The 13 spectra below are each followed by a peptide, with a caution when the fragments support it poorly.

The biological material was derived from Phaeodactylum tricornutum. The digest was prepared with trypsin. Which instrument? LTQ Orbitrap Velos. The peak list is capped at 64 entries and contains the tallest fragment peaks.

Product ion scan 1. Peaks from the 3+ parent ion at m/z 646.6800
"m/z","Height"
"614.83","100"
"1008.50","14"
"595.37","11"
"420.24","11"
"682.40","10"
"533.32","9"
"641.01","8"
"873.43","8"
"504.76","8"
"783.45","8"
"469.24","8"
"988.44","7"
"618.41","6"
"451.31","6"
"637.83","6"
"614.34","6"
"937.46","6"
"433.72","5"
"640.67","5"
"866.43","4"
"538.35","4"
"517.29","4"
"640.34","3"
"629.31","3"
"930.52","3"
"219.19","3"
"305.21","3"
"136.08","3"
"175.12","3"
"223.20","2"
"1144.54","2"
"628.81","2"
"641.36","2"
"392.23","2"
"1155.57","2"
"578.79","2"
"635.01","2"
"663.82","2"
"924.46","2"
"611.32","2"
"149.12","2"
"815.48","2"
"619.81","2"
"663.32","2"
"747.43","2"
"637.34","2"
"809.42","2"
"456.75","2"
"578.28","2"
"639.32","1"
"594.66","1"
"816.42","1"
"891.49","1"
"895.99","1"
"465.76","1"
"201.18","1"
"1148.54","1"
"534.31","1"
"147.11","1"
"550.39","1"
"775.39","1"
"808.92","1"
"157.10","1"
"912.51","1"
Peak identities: {"451.31": "y1 +K[iTRAQ8plex]", "538.35": "y2 +S", "595.37": "y3 +G", "682.40": "y4 +S", "783.45": "y5 +T", "392.23": "y5(2+)", "930.52": "y6 +F", "465.76": "y6(2+)", "866.43": "b6", "937.46": "b7 +A", "1008.50": "b8 +A", "1155.57": "b9 +F", "912.51": "y6-18", "456.75": "y6-18(2+)", "640.67": "precursor-18(3+)", "641.01": "precursor-17(3+)", "305.21": "whole tag"}
Best candidate: [iTRAQ8plex]-GNAN[Deamidated]FGAAFTSGSK[iTRAQ8plex]
Confidence in the match: possible
Other possibilities: [iTRAQ8plex]-GN[Deamidated]ANFGAAFTSGSK[iTRAQ8plex] - possible
Source protein: Uncharacterized protein (PTTT1_LOCUS39335, A0A8J9X6U3)

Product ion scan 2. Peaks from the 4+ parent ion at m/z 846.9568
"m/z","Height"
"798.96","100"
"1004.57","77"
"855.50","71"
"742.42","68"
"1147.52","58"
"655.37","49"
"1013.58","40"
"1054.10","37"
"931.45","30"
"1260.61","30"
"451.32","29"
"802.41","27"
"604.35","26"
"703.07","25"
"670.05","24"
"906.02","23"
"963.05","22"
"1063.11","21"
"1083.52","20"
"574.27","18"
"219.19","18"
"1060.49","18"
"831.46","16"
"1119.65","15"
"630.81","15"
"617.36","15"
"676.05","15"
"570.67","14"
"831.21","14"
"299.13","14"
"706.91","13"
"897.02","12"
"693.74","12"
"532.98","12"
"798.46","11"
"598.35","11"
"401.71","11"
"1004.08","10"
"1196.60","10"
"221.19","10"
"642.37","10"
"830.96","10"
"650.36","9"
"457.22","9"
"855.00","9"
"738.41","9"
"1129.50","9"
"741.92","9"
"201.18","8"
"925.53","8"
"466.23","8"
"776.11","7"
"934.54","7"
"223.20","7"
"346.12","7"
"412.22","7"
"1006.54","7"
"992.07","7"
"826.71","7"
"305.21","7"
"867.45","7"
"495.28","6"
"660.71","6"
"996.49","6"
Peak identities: {"451.32": "y1 +K[iTRAQ8plex]", "802.41": "y4 +M[Dioxidation]GM", "401.71": "y4(2+)", "931.45": "y5 +E", "466.23": "y5(2+)", "1060.49": "y6 +E", "1147.52": "y7 +S", "574.27": "y7(2+)", "1260.61": "y8 +I", "630.81": "y8(2+)", "650.36": "b6(2+)", "706.91": "b7(2+) +L", "742.42": "b8(2+) +A", "798.96": "b9(2+) +I", "855.50": "b10(2+) +L", "906.02": "b11(2+) +T", "934.54": "b12(2+) +G", "963.05": "b13(2+) +G", "1013.58": "b14(2+) +T", "1063.11": "b15(2+) +V", "1119.65": "b16(2+) +I", "457.22": "y5-18(2+)", "1129.50": "y7-18", "897.02": "b11-18(2+)", "925.53": "b12-18(2+)", "1004.57": "b14-18(2+)", "1054.10": "b15-18(2+)", "830.96": "precursor-64(4+)", "346.12": "internal SEE", "305.21": "whole tag", "831.21": "precursor-64(4+) iso1", "831.46": "precursor-64(4+) iso2"}
Best candidate: [iTRAQ8plex]-K[iTRAQ8plex]ATM[Oxidation]QDLAILTGGTVISEEM[Dioxidation]GMK[iTRAQ8plex]
Confidence in the match: possible
Other possibilities: [iTRAQ8plex]-K[iTRAQ8plex]ATM[Oxidation]QDLAILTGGTVISEEMGM[Dioxidation]K[iTRAQ8plex] - unlikely
Source protein: Mitochondria-targeted chaperonin (CPN60_1, B7FQ72)

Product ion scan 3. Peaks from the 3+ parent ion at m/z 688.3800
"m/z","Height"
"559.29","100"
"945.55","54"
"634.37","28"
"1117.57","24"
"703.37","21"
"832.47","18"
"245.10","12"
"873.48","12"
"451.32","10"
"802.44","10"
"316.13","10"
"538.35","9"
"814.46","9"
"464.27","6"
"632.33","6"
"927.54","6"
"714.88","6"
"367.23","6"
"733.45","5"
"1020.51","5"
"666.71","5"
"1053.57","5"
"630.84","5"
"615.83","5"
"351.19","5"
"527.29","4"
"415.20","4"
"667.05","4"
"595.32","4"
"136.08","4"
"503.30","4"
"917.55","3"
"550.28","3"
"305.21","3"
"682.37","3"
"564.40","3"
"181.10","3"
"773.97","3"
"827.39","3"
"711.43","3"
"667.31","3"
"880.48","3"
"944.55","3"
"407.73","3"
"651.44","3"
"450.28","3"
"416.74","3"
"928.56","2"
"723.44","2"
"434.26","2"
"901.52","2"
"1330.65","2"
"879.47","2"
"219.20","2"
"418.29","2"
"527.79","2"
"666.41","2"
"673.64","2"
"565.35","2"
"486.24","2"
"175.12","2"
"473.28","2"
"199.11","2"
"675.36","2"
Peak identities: {"175.12": "y1 +R", "503.30": "y4 +TQV", "632.33": "y5 +E", "703.37": "y6 +A", "802.44": "y7 +V", "873.48": "y8 +A", "1020.51": "y9 +M[Oxidation]", "1117.57": "y10 +P", "559.29": "y10(2+)", "615.83": "y11(2+) +L", "714.88": "y13(2+) +PT", "434.26": "b1 +[iTRAQ8plex]-E", "634.37": "b3 +TV", "832.47": "b5 +PT", "945.55": "b6 +L", "1053.57": "y10-64", "527.29": "y10-64(2+)", "550.28": "y10-18(2+)", "814.46": "b5-18", "927.54": "b6-18", "666.71": "precursor-64(3+)", "682.37": "precursor-17(3+)", "181.10": "internal PT-18", "199.11": "internal PT", "245.10": "internal PM[Oxidation]", "316.13": "internal PM[Oxidation]A", "415.20": "internal PM[Oxidation]AV", "486.24": "internal PM[Oxidation]AVA", "305.21": "whole tag"}
Best candidate: [iTRAQ8plex]-ETVPTLPM[Oxidation]AVAETQVR isolated at M+1
Confidence in the match: confident
Formula: C82[13C]7H152N23[15N]O29S | Source protein: Bromo domain-containing protein (PHATRDRAFT_45987, B7FZE5) | Order not fixed by the main ion series: T2-V3, P4-T5, T13-V15

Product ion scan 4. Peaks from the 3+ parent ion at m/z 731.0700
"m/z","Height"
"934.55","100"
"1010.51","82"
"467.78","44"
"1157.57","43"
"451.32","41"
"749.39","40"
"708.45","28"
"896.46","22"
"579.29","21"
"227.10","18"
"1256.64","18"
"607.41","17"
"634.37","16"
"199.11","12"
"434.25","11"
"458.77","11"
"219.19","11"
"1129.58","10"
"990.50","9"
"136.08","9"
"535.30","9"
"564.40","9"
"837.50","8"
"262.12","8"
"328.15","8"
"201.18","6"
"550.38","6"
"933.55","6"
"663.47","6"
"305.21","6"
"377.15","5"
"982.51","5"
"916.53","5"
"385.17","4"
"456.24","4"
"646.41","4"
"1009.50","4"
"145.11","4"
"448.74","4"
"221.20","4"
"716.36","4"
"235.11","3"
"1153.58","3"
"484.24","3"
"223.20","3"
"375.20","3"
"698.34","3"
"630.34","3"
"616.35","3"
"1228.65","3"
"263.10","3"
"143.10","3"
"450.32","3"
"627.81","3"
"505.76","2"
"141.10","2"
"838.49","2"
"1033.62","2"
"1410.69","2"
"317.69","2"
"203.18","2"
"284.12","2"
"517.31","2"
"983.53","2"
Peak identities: {"451.32": "y1 +K[iTRAQ8plex]", "550.38": "y2 +V", "607.41": "y3 +G", "708.45": "y4 +T", "837.50": "y5 +E", "934.55": "y6 +P", "467.78": "y6(2+)", "517.31": "y7(2+) +V", "434.25": "b1 +[iTRAQ8plex]-E", "535.30": "b2 +T", "634.37": "b3 +V", "749.39": "b4 +D", "896.46": "b5 +F", "1010.51": "b6 +N", "1157.57": "b7 +F", "1256.64": "b8 +V", "916.53": "y6-18", "458.77": "y6-18(2+)", "616.35": "b3-18", "982.51": "a6", "1129.58": "a7", "1228.65": "a8", "199.11": "internal PE-28", "227.10": "internal PE", "235.11": "internal DF-28", "262.12": "internal FN", "263.10": "internal DF", "328.15": "internal PET", "377.15": "internal DFN", "385.17": "internal PETG", "484.24": "internal PETGV", "305.21": "whole tag"}
Best candidate: [iTRAQ8plex]-ETVDFNFVPETGVK[iTRAQ8plex] isolated at M+1
Confidence in the match: confident
Formula: C86[13C]14H156N22[15N]2O30 | Source protein: ubiquitinyl hydrolase 1 (PTTT1_LOCUS21965, A0A8J9S6J5) | Order not fixed by the main ion series: none

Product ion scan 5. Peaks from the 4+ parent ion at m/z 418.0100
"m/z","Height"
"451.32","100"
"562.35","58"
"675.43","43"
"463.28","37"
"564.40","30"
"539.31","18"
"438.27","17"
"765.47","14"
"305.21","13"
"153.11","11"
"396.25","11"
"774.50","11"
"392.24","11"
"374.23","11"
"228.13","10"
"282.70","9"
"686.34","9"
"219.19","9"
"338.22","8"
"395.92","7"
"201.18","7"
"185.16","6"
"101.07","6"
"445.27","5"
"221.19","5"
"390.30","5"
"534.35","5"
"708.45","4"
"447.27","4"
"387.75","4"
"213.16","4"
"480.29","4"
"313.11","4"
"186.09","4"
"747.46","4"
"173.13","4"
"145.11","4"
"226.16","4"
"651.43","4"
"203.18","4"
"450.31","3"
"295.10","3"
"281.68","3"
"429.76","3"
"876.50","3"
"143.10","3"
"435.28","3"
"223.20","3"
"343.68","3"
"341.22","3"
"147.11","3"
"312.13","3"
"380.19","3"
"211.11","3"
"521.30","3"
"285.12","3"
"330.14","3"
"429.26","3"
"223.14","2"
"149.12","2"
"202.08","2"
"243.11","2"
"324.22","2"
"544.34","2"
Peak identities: {"451.32": "y1 +K[iTRAQ8plex]", "226.16": "y1(2+)", "564.40": "y2 +L", "282.70": "y2(2+)", "651.43": "y3 +S", "708.45": "y4 +G", "765.47": "y5 +G", "447.27": "y6(2+) +Q", "392.24": "b1 +[iTRAQ8plex]-S", "463.28": "b2 +A", "562.35": "b3 +V", "675.43": "b4 +I", "774.50": "b5 +V", "747.46": "y5-18", "374.23": "y5-18(2+)", "876.50": "y6-17", "438.27": "y6-18(2+)", "445.27": "b2-18", "544.34": "b3-18", "435.28": "a2", "534.35": "a3", "185.16": "internal VI-28", "186.09": "internal QG", "202.08": "internal GGS", "213.16": "internal VI", "228.13": "internal VQ", "243.11": "internal QGG", "330.14": "internal QGGS", "341.22": "internal IVQ", "101.07": "immonium Q", "305.21": "whole tag"}
Best candidate: [iTRAQ8plex]-SAVIVQGGSLK[iTRAQ8plex] isolated at M+2
Confidence in the match: probable
Formula: C60[13C]14H131N19[15N]2O21 | Source protein: Uncharacterized protein (PTTT1_LOCUS37578, A0A8J9SBM9) | Order not fixed by the main ion series: none

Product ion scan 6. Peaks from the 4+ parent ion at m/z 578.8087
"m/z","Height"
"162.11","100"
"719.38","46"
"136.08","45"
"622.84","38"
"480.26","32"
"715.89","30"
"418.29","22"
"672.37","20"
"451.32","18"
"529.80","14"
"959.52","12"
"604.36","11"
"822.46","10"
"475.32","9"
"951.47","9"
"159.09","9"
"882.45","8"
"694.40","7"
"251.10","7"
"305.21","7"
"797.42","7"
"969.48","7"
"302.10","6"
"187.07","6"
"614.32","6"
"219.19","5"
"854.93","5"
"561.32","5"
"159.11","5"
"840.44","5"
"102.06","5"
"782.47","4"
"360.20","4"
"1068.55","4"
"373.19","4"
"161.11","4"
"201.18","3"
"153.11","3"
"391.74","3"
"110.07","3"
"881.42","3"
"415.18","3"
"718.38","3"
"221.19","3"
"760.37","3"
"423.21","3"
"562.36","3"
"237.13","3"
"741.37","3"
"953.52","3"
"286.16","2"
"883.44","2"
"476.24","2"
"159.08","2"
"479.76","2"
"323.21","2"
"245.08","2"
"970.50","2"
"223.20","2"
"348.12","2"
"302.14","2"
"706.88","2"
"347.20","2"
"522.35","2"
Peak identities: {"451.32": "y1 +K[iTRAQ8plex]", "694.40": "y3 +DQ", "822.46": "y4 +Q", "959.52": "y5 +H", "480.26": "y5(2+)", "529.80": "y6(2+) +V", "622.84": "y7(2+) +W", "672.37": "y8(2+) +V", "418.29": "b1 +[iTRAQ8plex]-L", "475.32": "b2 +G", "604.36": "b3 +E", "614.32": "y7-17(2+)", "159.08": "internal GE-28", "187.07": "internal GE", "237.13": "internal VH", "286.16": "internal VW", "423.21": "internal WVH", "102.06": "immonium E", "110.07": "immonium H", "136.08": "immonium Y", "159.09": "immonium W", "305.21": "whole tag"}
Best candidate: [iTRAQ8plex]-LGEEYAVWVHQDQK[iTRAQ8plex] isolated at M+2
Confidence in the match: confident
Formula: C91[13C]14H160N26[15N]2O30 | Source protein: Uncharacterized protein (PHATRDRAFT_49264, B7GA13) | Order not fixed by the main ion series: E4-A6, D12-Q13

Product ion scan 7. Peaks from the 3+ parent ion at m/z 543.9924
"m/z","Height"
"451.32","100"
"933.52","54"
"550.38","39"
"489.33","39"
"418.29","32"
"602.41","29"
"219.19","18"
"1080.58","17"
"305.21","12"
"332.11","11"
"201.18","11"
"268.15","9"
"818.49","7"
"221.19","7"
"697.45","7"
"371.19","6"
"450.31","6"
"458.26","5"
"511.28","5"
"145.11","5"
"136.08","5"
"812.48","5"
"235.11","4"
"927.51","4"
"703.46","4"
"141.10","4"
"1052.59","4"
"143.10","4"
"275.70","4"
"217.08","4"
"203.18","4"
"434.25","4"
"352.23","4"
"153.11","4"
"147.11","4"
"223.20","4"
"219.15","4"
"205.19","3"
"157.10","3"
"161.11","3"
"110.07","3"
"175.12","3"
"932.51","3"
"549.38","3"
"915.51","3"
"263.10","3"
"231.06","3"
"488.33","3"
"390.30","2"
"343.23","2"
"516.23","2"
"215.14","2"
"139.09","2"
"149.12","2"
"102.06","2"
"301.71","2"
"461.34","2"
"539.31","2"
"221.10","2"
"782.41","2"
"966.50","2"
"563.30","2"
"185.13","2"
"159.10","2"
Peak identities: {"451.32": "y1 +K[iTRAQ8plex]", "550.38": "y2 +V", "275.70": "y2(2+)", "697.45": "y3 +F", "812.48": "y4 +D", "927.51": "y5 +D", "418.29": "b1 +[iTRAQ8plex]-I", "489.33": "b2 +A", "602.41": "b3 +L", "703.46": "b4 +T", "818.49": "b5 +D", "933.52": "b6 +D", "1080.58": "b7 +F", "915.51": "b6-18", "390.30": "a1", "461.34": "a2", "1052.59": "a7", "185.13": "internal AL", "215.14": "internal LT", "217.08": "internal TD", "231.06": "internal DD", "235.11": "internal DF-28", "263.10": "internal DF", "332.11": "internal TDD", "305.21": "whole tag"}
Best candidate: [iTRAQ8plex]-IALTDDFVK[iTRAQ8plex]
Confidence in the match: confident
Formula: C61[13C]14H124N16[15N]2O21 | Order not fixed by the main ion series: none

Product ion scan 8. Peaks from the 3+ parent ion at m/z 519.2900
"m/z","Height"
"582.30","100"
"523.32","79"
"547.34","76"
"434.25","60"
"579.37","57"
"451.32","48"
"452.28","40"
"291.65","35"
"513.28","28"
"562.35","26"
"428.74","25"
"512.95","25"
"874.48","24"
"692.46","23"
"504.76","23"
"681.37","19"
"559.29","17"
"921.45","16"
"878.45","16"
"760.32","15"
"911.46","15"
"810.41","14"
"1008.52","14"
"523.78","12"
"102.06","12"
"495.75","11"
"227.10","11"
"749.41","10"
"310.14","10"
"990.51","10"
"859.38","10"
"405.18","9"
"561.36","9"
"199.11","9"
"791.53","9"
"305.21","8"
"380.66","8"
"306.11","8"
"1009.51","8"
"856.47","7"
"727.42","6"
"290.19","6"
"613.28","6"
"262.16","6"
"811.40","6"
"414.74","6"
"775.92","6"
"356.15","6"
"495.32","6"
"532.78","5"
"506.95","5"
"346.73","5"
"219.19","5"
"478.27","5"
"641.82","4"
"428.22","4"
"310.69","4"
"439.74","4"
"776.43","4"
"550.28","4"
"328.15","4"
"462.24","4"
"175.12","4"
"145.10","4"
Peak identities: {"175.12": "y1 +R", "582.30": "y4 +PFY", "291.65": "y4(2+)", "681.37": "y5 +V", "810.41": "y6 +E", "911.46": "y7 +T", "1008.52": "y8 +P", "504.76": "y8(2+)", "434.25": "b1 +[iTRAQ8plex]-E", "547.34": "b2 +I", "874.48": "b5 +PTE", "990.51": "y8-18", "495.75": "y8-18(2+)", "727.42": "b4-18", "856.47": "b5-18", "512.95": "precursor-18(3+)", "513.28": "precursor-17(3+)", "199.11": "internal PT", "310.14": "internal PTE-18", "328.15": "internal PTE", "102.06": "immonium E", "305.21": "whole tag"}
Best candidate: [iTRAQ8plex]-EIPTEVPFYR isolated at M+1
Confidence in the match: confident
Formula: C66[13C]7H111N16[15N]O20 | Source protein: Transmembrane 9 superfamily member (PHATRDRAFT_13662, B7G2V6) | Order not fixed by the main ion series: P7-Y9

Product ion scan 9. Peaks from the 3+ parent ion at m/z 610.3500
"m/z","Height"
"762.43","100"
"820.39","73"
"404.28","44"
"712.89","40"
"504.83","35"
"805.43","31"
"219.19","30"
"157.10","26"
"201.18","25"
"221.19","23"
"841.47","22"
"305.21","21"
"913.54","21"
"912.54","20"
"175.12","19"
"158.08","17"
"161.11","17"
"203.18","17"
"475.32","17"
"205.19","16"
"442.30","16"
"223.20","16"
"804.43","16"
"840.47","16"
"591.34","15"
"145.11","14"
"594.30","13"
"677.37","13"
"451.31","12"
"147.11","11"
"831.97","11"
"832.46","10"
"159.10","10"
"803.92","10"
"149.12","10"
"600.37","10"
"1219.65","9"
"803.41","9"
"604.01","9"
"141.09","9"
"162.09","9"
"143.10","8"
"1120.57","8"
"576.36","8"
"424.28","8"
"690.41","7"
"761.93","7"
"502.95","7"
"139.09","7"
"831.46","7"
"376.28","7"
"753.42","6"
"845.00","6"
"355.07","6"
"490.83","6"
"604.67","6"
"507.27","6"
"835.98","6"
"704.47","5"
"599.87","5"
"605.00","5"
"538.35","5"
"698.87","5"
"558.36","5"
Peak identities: {"175.12": "y1 +R", "507.27": "y5", "594.30": "y6 +S", "820.39": "y8 +PE", "677.37": "y10(2+) +TK[iTRAQ8plex]", "712.89": "y11(2+) +A", "404.28": "b1 +[iTRAQ8plex]-V", "475.32": "b2 +A", "576.36": "b3 +T", "504.83": "b4(2+) +K[iTRAQ8plex]", "558.36": "b3-18", "376.28": "a1", "604.01": "precursor-18(3+)"}
Best candidate: [iTRAQ8plex]-VATK[iTRAQ8plex]PESAGFGR isolated at M+1
Confidence in the match: confident
Formula: C67[13C]14H134N22[15N]2O23 | Source protein: Nitrate reductase (Q5EZ46) | Order not fixed by the main ion series: P5-E6, A8-G11

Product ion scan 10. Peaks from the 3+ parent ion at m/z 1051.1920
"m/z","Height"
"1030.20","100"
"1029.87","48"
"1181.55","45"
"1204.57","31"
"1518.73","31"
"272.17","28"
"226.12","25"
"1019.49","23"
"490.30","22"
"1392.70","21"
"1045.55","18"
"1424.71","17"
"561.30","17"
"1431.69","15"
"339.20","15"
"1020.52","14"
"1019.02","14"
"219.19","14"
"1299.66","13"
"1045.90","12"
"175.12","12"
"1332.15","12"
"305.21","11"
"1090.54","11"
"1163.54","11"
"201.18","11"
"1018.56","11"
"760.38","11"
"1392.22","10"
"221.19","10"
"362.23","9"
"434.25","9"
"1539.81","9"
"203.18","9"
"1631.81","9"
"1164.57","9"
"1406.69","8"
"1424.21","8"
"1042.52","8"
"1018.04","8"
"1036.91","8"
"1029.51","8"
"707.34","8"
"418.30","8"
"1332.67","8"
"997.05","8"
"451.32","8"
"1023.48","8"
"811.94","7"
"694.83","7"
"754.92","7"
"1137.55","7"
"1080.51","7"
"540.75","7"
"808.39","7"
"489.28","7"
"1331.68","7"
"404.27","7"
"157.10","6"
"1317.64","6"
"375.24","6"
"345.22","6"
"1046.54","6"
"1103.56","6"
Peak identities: {"175.12": "y1 +R", "375.24": "y3 +TV", "561.30": "y5 +AD", "1019.49": "y9", "1090.54": "y10 +A", "1204.57": "y11 +N", "1317.64": "y12 +I", "1431.69": "y13 +N", "1518.73": "y14 +S", "1631.81": "y15 +I", "434.25": "b1 +[iTRAQ8plex]-E", "707.34": "b4 +GTD", "808.39": "b5 +T", "1023.48": "b7 +SQ", "1080.51": "b8 +G", "1181.55": "b9 +T", "1406.69": "b11 +PQ", "1299.66": "y12-18", "1163.54": "b9-18", "339.20": "internal PQL"}
Best candidate: [iTRAQ8plex]-EGTDTSQGTPQLISNINAC[Carbamidomethyl]QAVADTVR isolated at M+1
Confidence in the match: confident
Formula: C122[13C]7H216N39[15N]O49S | Source protein: T-complex protein 1 subunit eta (PHATRDRAFT_37131, B7G279) | Order not fixed by the main ion series: G2-D4, S6-Q7, P10-Q11, C19-V22, A23-D24, T25-V26

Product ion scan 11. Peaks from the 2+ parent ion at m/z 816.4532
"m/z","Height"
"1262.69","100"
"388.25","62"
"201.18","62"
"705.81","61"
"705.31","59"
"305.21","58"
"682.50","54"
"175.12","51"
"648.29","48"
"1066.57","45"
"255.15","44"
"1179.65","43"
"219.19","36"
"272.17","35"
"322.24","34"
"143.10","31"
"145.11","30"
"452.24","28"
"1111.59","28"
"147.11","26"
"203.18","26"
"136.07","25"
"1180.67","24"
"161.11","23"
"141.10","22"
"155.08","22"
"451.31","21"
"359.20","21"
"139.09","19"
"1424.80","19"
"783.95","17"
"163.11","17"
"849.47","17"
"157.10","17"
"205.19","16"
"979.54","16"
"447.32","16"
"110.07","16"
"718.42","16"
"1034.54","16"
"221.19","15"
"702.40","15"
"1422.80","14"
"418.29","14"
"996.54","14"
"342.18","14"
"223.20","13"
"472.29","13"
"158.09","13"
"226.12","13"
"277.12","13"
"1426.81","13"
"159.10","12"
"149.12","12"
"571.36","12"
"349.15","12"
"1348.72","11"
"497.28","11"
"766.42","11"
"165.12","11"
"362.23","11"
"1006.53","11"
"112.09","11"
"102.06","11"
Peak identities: {"175.12": "y1 +R", "272.17": "y2 +P", "359.20": "y3 +S", "472.29": "y4 +L", "571.36": "y5 +V", "718.42": "y6 +F", "979.54": "y8 +NF", "1066.57": "y9 +S", "1179.65": "y10 +I", "452.24": "b1 +[iTRAQ8plex]-M[Oxidation]", "766.42": "b4 +ISN", "158.09": "y1-17", "255.15": "y2-17", "342.18": "y3-17", "702.40": "b4-64", "783.95": "precursor-64(2+)", "349.15": "internal SNF", "112.09": "immonium R-17", "305.21": "whole tag"}
Best candidate: [iTRAQ8plex]-M[Oxidation]ISNFFVLSPR isolated at M+1
Confidence in the match: confident
Formula: C68[13C]7H119N18[15N]O19S | Source protein: Uncharacterized protein (PTTT1_LOCUS54138, A0A8J9SY86) | Order not fixed by the main ion series: none

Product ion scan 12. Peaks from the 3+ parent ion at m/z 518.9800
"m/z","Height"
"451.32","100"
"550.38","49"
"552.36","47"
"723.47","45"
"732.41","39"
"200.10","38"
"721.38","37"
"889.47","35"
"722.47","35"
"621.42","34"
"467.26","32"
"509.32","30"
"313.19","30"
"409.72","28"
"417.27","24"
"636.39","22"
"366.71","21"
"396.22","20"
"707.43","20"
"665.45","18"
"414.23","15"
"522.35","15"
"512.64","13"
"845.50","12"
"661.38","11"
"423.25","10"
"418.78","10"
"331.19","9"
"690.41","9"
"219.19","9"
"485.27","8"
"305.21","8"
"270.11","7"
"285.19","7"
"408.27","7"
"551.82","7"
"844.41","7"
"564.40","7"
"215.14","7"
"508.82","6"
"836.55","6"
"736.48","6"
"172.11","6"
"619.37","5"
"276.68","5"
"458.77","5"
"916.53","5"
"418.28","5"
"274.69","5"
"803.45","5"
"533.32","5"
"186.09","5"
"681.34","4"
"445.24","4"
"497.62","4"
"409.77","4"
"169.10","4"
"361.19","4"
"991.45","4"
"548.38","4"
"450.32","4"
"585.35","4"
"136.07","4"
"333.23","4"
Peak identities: {"451.32": "y1 +K[iTRAQ8plex]", "522.35": "y2 +A", "636.39": "y3 +N", "707.43": "y4 +A", "533.32": "b2 +[iTRAQ8plex]-ID", "661.38": "b3 +Q", "732.41": "b4 +A", "845.50": "b5 +L", "916.53": "b6 +A", "619.37": "y3-17", "690.41": "y4-17", "313.19": "internal QAL", "305.21": "whole tag"}
Best candidate: [iTRAQ8plex]-IDQALANAK[iTRAQ8plex] isolated at M+3
Confidence in the match: confident
Formula: C54[13C]14H118N18[15N]2O20 | Source protein: Receptor expression-enhancing protein (PTTT1_LOCUS26660, A0A8J9TNQ9) | Order not fixed by the main ion series: I1-D2

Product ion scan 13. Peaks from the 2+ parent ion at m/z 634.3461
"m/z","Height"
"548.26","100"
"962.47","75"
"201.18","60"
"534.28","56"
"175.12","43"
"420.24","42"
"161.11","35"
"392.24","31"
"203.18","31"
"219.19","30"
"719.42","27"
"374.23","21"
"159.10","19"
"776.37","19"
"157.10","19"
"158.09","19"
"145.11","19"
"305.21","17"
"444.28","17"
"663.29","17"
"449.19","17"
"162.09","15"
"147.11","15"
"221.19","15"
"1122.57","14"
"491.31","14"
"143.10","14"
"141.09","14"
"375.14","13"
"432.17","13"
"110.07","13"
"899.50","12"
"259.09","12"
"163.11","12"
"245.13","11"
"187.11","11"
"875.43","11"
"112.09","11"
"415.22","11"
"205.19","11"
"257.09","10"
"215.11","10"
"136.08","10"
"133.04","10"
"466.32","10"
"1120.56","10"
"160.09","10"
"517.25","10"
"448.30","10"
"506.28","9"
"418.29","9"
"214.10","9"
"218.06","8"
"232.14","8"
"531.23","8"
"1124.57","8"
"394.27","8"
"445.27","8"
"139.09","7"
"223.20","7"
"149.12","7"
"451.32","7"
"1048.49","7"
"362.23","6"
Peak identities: {"175.12": "y1 +R", "232.14": "y2 +G", "449.19": "y4 +GC[Carbamidomethyl]", "548.26": "y5 +V", "663.29": "y6 +D", "776.37": "y7 +L", "875.43": "y8 +V", "392.24": "b1 +[iTRAQ8plex]-S", "491.31": "b2 +V", "719.42": "b4 +LD", "158.09": "y1-17", "215.11": "y2-17", "375.14": "y3-17", "432.17": "y4-17", "531.23": "y5-17", "112.09": "immonium R-17", "133.04": "immonium C(cam)", "305.21": "whole tag"}
Best candidate: [iTRAQ8plex]-SVLDVGC[Carbamidomethyl]GR isolated at M+1
Confidence in the match: confident
Formula: C45[13C]7H91N16[15N]O17S | Order not fixed by the main ion series: G6-C7